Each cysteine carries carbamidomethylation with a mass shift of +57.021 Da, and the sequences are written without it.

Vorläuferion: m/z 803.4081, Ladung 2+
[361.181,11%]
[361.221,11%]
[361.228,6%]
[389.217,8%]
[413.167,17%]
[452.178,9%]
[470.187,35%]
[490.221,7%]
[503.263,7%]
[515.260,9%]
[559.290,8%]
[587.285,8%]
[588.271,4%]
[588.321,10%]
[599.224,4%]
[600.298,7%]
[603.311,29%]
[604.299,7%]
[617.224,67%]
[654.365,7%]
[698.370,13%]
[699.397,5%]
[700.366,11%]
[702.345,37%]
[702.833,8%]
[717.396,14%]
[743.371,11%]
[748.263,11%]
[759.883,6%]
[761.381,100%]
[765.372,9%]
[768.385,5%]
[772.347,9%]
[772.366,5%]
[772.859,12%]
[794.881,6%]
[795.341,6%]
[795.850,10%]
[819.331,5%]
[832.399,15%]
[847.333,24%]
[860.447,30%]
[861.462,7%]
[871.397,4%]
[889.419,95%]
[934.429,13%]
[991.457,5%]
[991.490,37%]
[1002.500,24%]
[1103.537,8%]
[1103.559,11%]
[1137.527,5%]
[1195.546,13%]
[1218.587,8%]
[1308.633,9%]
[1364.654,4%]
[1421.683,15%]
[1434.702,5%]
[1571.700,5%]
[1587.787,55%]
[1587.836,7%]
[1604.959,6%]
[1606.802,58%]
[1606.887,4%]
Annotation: y7 (889.419); y12-H2O^2 (702.345); y8 (1002.500); y6 (832.399); y12 (1421.683); b7 (717.396); b7-NH3 (700.366); a4 (361.221); y4 (588.321); b4 (389.217); y9 (1103.537); b6-NH3 (587.285); y12-NH3^2 (702.833); b6 (604.299); b5 (503.263); y10-H2O^2 (600.298); p-NH3^2 (794.881); y11 (1364.654); y7-H2O (871.397)
Potential peptides:
  ALGFNTIGEDLNWR: high
Mods: none; Chemical formula: C72H108N20O22; Calculated monoisotopic mass: 1604.7947 Da; Share of listed intensity explained: 29%; Measured neutral mass: 1604.802 Da; Termini: one end was not made by the enzyme; Stretches of unproven order: A1-L2, E9-D10, L11-R14

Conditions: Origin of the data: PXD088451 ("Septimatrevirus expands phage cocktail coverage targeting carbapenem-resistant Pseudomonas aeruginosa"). Peptides were produced with trypsin as the protease. Spectra were acquired on timsTOF HT.